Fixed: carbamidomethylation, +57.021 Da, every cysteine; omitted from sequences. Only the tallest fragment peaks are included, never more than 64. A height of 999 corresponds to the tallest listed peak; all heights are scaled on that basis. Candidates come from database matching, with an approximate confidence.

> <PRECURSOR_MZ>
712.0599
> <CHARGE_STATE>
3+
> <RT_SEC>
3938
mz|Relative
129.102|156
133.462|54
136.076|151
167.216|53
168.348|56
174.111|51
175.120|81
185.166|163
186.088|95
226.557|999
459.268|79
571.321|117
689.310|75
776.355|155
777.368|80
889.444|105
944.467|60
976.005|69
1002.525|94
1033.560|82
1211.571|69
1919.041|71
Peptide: GQPSRPLPTVVLLSDDVANR
Confidence: 0.90
Precursor mass error: +1.7 ppm
Backbone bonds with an ion: 6 of 19
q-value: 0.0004
Precursor neutral mass: 2133.158 Da
Residues whose order the peaks leave open: G1-Q2, P3-V11, S14-D16, V17-N19
Interpreted peaks: 175.120: y1, 186.088: b2, 459.268: y4, 776.355: y7, 889.444: y8, 1002.525: y9

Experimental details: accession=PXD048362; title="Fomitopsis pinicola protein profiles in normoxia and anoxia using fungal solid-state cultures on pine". Biological source: Fomitopsis pinicola. Digestion protease: trypsin. Acquired on Orbitrap Exploris 480.